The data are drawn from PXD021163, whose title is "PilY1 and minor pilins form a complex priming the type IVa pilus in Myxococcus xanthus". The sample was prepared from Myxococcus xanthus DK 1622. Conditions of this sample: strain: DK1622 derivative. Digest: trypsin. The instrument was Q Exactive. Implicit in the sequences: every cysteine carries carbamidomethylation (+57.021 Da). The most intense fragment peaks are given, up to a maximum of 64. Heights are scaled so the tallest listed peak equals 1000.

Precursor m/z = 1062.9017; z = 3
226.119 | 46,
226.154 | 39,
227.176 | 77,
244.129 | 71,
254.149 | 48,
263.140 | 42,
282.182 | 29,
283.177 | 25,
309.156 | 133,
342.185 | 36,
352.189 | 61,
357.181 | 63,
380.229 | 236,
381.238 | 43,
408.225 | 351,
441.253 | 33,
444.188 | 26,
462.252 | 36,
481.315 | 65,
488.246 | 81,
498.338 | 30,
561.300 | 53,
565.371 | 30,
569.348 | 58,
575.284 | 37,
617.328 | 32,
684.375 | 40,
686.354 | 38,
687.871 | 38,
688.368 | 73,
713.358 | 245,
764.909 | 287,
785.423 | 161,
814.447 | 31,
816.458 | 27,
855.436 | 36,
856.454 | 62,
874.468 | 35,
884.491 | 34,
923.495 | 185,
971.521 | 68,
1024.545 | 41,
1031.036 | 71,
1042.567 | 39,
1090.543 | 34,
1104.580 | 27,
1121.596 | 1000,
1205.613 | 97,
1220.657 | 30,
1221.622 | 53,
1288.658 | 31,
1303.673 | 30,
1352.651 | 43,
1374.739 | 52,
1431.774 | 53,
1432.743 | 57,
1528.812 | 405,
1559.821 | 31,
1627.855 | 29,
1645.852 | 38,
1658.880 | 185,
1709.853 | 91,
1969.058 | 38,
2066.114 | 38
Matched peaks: 488.246 y4, 713.358 y6 +PQ, 357.181 y6++, 923.495 y8 +PI, 462.252 y8++, 1024.545 y9 +T, 1121.596 y10 +P, 561.300 y10++, 1220.657 y11 +V, 1374.739 y13 +PG, 687.871 y13++, 1431.774 y14 +G, 1528.812 y15 +P, 764.909 y15++, 814.447 y16++ +V, 1969.058 y19 +PLM, 227.176 b2 +LL, 617.328 b6, 688.368 b7 +A, 874.468 b9 +SV, 1090.543 b11 +TD, 1559.821 b15, 1658.880 b16 +V, 2066.114 b21, 1104.580 y10-NH3, 856.454 b9-H2O, 226.119 PQ internal, 226.154 KP internal, 244.129 DK internal, 254.149 VPG internal, 309.156 PGPG internal, 342.185 PLM internal, 408.225 PGPGV internal, 441.253 PLMV internal
Likeliest peptide: LLEGGFASVTDKPLMVPGPGVPTPIPQPSER, high, 99%
Formula: C144H232N36O43S | Calculated monoisotopic mass: 3185.6795 Da | Mass error: +1.2 ppm | Intensity explained: 71% | Cleavages seen: 16 of 30 | Protein's organism: Myxococcus xanthus | Observed mass: 3185.683 Da